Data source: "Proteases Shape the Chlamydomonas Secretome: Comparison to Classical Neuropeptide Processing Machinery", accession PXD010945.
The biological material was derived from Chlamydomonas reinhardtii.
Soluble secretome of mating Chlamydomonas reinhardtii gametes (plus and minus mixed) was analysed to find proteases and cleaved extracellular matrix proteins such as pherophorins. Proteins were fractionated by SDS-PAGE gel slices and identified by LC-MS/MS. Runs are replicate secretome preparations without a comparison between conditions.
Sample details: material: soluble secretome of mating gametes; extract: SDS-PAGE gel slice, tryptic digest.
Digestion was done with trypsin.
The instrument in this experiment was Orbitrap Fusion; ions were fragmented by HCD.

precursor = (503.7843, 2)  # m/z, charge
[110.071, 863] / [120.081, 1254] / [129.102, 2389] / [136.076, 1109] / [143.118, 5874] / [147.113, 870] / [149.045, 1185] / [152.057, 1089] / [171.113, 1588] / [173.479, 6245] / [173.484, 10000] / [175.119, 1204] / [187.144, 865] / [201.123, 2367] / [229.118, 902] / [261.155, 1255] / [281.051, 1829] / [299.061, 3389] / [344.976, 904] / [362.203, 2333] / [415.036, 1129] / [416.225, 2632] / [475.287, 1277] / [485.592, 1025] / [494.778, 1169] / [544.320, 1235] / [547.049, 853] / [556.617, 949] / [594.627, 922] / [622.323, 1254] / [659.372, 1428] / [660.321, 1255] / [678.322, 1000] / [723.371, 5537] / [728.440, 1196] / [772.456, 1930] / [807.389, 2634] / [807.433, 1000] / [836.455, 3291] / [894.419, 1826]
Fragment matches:
147.113 → y1 +K
261.155 → y2 +N
362.203 → y3 +T
475.287 → y4 +L
622.323 → y5 +M(+15.99)
723.371 → y6 +T
836.455 → y7 +L
171.113 → b2 +GL
129.102 → y1-H2O
659.372 → y6-CH4SO
772.456 → y7-CH4SO
143.118 → a2
494.778 → precursor-H2O++
Potential peptides:
* GLLTM(+15.99)LTNK, near certain
Mods: oxidation on M5 | Molecular formula: C43H79N11O14S | Theoretical neutral mass: 1005.5529 Da | Error: +1.2 ppm | Matched intensity: 37% | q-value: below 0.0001 | Protein match: Ysc84 actin-binding domain-containing protein (CHLRE_03g156250v5, A0A2K3DW14) | Precursor neutral mass: 1005.554 Da | Residues the ladder does not order: G1-L2